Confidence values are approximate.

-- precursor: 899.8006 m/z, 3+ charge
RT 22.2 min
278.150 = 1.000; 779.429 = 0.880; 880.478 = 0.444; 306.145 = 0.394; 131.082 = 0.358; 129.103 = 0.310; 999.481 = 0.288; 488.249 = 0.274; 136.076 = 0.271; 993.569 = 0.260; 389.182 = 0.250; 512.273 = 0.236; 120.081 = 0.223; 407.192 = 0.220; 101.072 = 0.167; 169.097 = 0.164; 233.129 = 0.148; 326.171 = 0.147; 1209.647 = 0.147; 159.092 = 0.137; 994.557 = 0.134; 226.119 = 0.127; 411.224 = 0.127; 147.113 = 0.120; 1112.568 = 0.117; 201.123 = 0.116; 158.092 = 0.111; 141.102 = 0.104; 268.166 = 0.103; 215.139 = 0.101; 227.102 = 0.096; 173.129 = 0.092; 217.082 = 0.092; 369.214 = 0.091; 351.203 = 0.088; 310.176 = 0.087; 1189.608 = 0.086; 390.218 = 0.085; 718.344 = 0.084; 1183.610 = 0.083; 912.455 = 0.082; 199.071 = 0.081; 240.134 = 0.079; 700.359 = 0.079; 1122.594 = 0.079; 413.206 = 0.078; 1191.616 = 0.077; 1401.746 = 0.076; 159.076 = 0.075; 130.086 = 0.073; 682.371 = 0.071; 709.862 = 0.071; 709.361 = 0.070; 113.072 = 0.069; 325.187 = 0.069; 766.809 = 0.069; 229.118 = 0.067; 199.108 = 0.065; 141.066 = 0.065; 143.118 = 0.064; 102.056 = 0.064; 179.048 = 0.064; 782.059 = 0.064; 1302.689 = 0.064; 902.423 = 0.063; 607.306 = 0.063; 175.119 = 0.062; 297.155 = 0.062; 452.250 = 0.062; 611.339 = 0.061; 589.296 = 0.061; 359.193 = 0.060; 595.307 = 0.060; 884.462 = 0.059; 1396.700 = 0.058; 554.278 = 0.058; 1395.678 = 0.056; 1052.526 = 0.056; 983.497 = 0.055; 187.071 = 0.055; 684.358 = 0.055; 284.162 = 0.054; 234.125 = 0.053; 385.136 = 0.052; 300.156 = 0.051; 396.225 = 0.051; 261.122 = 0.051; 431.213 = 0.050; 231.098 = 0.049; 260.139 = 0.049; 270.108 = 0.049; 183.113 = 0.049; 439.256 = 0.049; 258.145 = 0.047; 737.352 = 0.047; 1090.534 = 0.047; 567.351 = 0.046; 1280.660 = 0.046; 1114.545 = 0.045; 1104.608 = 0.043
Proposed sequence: [Carbamidomethyl]-TFTVTEKPEVIDASELTPAVTTYK [0.85]; alternatively something unlisted [0.15]
Explained intensity: 74%
Backbone bonds with an ion: 19 of 23
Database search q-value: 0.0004
Source protein: Immunoglobulin G-binding protein G (spg, P06654)
Location: 277-300
Measured neutral mass: 2696.380 Da
Explained peaks: 147.113 [y1+] | 310.176 [y2+] | 411.224 [y3+] | 512.273 [y4+] | 611.339 [y5+] | 682.371 [y6+] | 779.429 [y7+] | 390.218 [y7++] | 880.478 [y8+] | 993.569 [y9+] | 1122.594 [y10+] | 1209.647 [y11+] | 1280.660 [y12+] | 1395.678 [y13+] | 159.076 [b1+] | 306.145 [b2+] | 407.192 [b3+] | 607.306 [b5+] | 1090.534 [b9+] | 1189.608 [b10+] | 595.307 [b10++] | 1302.689 [b11+] | 709.361 [b12++] | 129.103 [y1-H2O+] | 130.086 [y1-NH3+] | 1104.608 [y10-H2O+] | 1191.616 [y11-H2O+] | 389.182 [b3-H2O+] | 488.249 [b4-H2O+] | 589.296 [b5-H2O+] | 718.344 [b6-H2O+] | 700.359 [b12-H2O++] | 131.082 [a1+] | 278.150 [a2+] | 141.102 [internal PA-CO] | 169.097 [internal PA] | 173.129 [internal TV-CO] | 183.113 [internal TV-H2O] | 187.071 [internal DA] | 199.071 [internal SE-H2O] | 199.108 [internal TP] | 201.123 [internal TV] | 215.139 [internal LT] | 217.082 [internal SE] | 227.102 [internal PE] | 229.118 [internal EV] | 231.098 [internal TE] | 240.134 [internal EK-H2O] | 258.145 [internal EK] | 268.166 [internal PAV] | 300.156 [internal IDA] | 326.171 [internal PEV] | 359.193 [internal TEK] | 369.214 [internal TPAV] | 431.213 [internal TVTE] | 439.256 [internal PEVI] | 554.278 [internal PEVID] | 102.056 [Imm-E] | 120.081 [Imm-F] | 136.076 [Imm-Y] | 709.862 [b12++ M+1]

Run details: The digestion used trypsin. The measurements used Q Exactive HF as the mass spectrometer and HCD for fragmentation.